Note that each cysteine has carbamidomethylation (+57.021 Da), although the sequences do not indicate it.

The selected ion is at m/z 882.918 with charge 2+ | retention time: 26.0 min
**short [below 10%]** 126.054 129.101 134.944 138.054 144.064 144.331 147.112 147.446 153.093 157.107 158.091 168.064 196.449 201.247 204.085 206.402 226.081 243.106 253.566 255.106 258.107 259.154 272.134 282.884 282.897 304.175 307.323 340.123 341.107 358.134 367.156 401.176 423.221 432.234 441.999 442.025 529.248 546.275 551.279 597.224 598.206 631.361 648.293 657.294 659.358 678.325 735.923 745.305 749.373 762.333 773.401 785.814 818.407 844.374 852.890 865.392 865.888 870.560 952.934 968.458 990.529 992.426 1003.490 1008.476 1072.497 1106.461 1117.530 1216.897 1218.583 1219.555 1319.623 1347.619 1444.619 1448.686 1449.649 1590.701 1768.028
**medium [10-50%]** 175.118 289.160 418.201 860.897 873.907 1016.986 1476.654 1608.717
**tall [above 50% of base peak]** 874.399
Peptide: RFQNINTENTEENR
Estimated confidence: near certain, 99%
Mods: none
Molecular formula: C71H113N25O28
Calculated mass: 1763.8187 Da
Explained intensity: 60%
Bonds covered: 12 of 13
Protein match: Fructose-bisphosphate aldolase (ALDOA, A0A671VEZ0)
Observed mass: 1763.821 Da
Order taken from the database: T7-E8
Marked peaks: 874.399 = precursor-17^2 | 289.160 = y2 | 873.907 = precursor-18^2 | 175.118 = y1 | 1476.654 = b12 | 1608.717 = y13 | 418.201 = y3 | 762.333 = y6 | 1003.490 = b8 | 272.134 = y2-17 | 1590.701 = b13 | 1347.619 = b11 | 157.107 = y1-18 | 773.401 = b6 | 659.358 = b5 | 546.275 = b4 | 158.091 = y1-17 | 243.106 = QN internal | 1106.461 = y9 | 1117.530 = b9 | 1219.555 = y10 | 631.361 = a5 | 1319.623 = a11 | 304.175 = b2 | 648.293 = y5 | 1444.619 = y12-17 | 745.305 = y6-17 | 401.176 = y3-17 | 992.426 = y8 | 1218.583 = b10 | 432.234 = b3 | 529.248 = b4-17

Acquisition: The sample under study is from Sparus aurata. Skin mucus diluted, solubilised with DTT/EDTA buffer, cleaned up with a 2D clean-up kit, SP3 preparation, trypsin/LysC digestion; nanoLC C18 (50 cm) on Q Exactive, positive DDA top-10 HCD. Sample conditions: material: skin mucus; treatment: hypoxia. Digestion of the proteins employed trypsin. Which instrument? Q Exactive.